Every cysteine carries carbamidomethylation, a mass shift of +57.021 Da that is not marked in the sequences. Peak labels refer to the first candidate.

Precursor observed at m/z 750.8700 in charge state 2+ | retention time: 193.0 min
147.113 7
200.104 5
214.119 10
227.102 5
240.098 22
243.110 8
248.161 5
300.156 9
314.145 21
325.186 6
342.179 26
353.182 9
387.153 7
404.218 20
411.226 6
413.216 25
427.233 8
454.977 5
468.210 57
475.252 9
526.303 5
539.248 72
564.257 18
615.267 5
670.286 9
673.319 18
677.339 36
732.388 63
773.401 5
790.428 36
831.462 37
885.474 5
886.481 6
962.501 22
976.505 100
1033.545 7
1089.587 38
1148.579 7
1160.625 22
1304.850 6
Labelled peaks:
* 147.11 = y(1)
* 404.22 = y(4)
* 475.25 = y(5)
* 732.39 = y(8)
* 831.46 = y(9)
* 962.50 = y(10)
* 1033.55 = y(11)
* 1148.58 = y(12)
* 240.10 = b(2)
* 353.18 = b(3)
* 468.21 = b(4)
* 539.25 = b(5)
* 670.29 = b(6)
* 325.19 = a(3)
* 300.16 = internal IDA
Leading candidate: (-17.03)-QQIDAMVGSLAGEAK
Confidence: strong
Formula: C63H105N17O23S
Intensity explained: 45%
Neutral mass: 1499.725 Da
Residues the ladder does not order: Q1-Q2, G8-L10, G12-A14

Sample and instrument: The sample was prepared from Homo sapiens. The sample: strain: HEK293T; material: cells; method: Q Exactive, data-dependent MS/MS. Proteins were subjected to digestion with trypsin. Fragmentation used: HCD.